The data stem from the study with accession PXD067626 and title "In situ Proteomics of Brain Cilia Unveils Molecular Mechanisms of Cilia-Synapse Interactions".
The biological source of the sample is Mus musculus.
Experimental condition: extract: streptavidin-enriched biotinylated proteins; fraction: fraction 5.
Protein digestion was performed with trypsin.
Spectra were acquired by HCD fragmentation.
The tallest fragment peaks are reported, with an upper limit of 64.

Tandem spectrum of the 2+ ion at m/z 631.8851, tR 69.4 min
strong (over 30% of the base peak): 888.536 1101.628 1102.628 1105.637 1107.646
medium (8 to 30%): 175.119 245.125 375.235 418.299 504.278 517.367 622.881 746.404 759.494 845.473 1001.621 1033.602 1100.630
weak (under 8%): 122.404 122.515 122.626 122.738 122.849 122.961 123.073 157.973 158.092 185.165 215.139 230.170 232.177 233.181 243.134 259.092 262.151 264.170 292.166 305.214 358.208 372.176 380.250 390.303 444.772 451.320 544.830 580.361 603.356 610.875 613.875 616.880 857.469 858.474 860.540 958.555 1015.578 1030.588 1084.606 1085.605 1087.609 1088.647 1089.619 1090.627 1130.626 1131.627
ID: [+304.2071]-LVLEELSR (99%)
Modifications: a TMTpro tag on the N-terminus | Calculated monoisotopic mass: 1261.7566 Da | Precursor mass error: -0.8 ppm | Matched intensity: 39% | Bond coverage: 6 of 7 | Source protein: Endoribonuclease YbeY (Ybey, Q8CAV0) | Location: 143-150 | Measured neutral mass: 1261.756 Da
Matched peaks: {"158.092": "y1-NH3", "175.119": "y1", "245.125": "y2-NH3", "262.151": "y2", "305.214": "tag ion", "358.208": "y3-NH3", "372.176": "int(LEE)", "375.235": "y3", "390.303": "a1", "418.299": "b1", "504.278": "y4", "517.367": "b2", "622.881": "prec-H2O^2", "746.404": "y6", "759.494": "b4", "845.473": "y7", "860.540": "a5", "888.536": "b5", "1001.621": "b6", "1088.647": "b7"}